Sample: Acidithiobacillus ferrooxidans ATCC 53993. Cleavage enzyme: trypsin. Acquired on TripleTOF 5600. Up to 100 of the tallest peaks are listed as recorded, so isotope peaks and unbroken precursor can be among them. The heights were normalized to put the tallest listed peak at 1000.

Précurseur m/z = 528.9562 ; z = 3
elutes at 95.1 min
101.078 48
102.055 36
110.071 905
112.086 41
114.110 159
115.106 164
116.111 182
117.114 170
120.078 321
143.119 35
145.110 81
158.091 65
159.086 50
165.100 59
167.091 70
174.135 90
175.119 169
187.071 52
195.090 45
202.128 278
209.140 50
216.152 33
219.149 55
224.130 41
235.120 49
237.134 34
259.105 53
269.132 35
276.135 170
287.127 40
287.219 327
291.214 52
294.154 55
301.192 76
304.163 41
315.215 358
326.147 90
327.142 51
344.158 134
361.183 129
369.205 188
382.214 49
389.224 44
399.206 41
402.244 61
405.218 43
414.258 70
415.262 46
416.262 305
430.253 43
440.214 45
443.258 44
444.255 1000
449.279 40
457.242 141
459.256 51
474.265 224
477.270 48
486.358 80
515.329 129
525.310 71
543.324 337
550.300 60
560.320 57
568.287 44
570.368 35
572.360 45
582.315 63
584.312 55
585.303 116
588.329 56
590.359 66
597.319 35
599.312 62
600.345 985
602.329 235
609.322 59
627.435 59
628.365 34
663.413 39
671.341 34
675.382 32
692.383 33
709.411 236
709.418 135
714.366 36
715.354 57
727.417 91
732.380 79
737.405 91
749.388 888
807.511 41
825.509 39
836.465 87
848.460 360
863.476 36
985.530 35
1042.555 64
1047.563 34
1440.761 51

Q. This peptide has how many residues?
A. 13 residues long.

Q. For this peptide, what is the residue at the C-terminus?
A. R, arginine.

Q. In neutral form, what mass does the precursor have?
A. 1583.847 Da, where the mass equals 3 times (m/z − 1.00728).

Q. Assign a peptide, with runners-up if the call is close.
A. (+144.10)-GIEVGHVFQLGER
Confidence: 99%

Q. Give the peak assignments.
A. 102.06 -> imm(E) | 110.07 -> imm(H) | 112.09 -> imm(R-NH3) | 114.11 -> reporter ion | 115.11 -> reporter ion | 116.11 -> reporter ion | 117.11 -> reporter ion | 120.08 -> imm(F) | 145.11 -> tag ion | 158.09 -> y1-NH3 | 174.14 -> a1 | 175.12 -> y1 | 187.07 -> int. GE | 202.13 -> b1 | 209.14 -> int. HV-CO | 237.13 -> int. HV | 276.14 -> int. FQ | 287.22 -> a2 | 294.15 -> int. VGH | 304.16 -> y2 | 315.22 -> b2 | 344.16 -> y3-NH3 | 361.18 -> y3 | 369.21 -> b6^2 | 416.26 -> a3 | 444.26 -> b3 | 457.24 -> y4-NH3 | 474.27 -> y4 | 515.33 -> a4 | 525.31 -> b4-H2O | 543.32 -> b4 | 584.31 -> y5-H2O | 585.30 -> y5-NH3 | 600.35 -> b5 | 602.33 -> y5 | 692.38 -> y12^2 | 709.41 -> a6 | 732.38 -> y6-NH3 | 737.41 -> b6 | 749.39 -> y6 | 836.47 -> b7 | 848.46 -> y7 | 985.53 -> y8 | 1042.56 -> y9

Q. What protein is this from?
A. Proline--tRNA ligase (proS, B5EKH7), residues 405 to 417.

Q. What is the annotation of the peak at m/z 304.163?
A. m/z 304.163 is assigned as y2, that is, the last 2 residues (ER), charge 1+.

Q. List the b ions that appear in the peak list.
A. b1, b2, b3, b4, b5, b6 and b7.

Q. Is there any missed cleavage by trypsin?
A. Zero missed sites.